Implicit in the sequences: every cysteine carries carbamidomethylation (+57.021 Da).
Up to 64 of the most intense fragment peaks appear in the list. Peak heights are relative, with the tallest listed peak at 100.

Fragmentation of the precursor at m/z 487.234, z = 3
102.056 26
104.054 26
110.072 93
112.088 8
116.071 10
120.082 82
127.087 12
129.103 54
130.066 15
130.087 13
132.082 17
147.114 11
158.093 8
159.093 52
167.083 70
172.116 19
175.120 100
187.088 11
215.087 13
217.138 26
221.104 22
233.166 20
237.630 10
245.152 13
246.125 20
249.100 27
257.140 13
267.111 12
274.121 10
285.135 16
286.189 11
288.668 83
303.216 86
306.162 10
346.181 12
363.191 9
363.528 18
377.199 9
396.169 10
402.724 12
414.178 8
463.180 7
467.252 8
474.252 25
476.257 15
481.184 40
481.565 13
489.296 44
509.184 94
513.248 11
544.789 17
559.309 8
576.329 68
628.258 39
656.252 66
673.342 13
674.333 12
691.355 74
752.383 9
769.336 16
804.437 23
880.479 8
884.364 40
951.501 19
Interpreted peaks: {"y1+ +R": 175.120, "y2+ +K": 303.216, "y3+ +W": 489.296, "y3++": 245.152, "y4+ +S": 576.329, "y4++": 288.668, "y5+ +D": 691.355, "y5++": 346.181, "y6+ +L": 804.437, "y6++": 402.724, "y7+ +F": 951.501, "y7++": 476.257, "y8++ +H": 544.789, "y8+++": 363.528, "b4+": 509.184, "b5+ +F": 656.252, "b6+ +L": 769.336, "b7+ +D": 884.364, "y1-NH3+": 158.093, "y2-NH3+": 286.189, "y5-H2O+": 673.342, "y5-NH3+": 674.333, "y7-H2O++": 467.252, "a2+": 215.087, "a5+": 628.258, "internal SW-CO": 246.125, "internal EH-H2O": 249.100, "internal HF-CO": 257.140, "internal EH": 267.111, "internal SW": 274.121, "internal HF": 285.135, "internal EHF-H2O": 396.169, "internal EHF": 414.178, "internal HFLD": 513.248, "imm. E": 102.056, "imm. M": 104.054, "imm. H": 110.072, "imm. R-NH3": 112.088, "imm. F": 120.082, "imm. W": 159.093}
Proposed peptide: [Gln->pyro-Glu]-QMEHFLDSWKR, probability 0.99
Mods: cyclisation to pyroglutamate on the N-terminus | Calculated mass: 1458.6714 Da | Share of listed intensity explained: 75% | Cleavages seen: 8 of 10 | Protein match: E3 ubiquitin-protein ligase RNF213 (RNF213, Q63HN8) | Species: Homo sapiens

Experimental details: Taxonomy: Homo sapiens. Sample conditions: material: cell line; strain: OVCA433. Protease: trypsin. MS2 fragmentation method: HCD.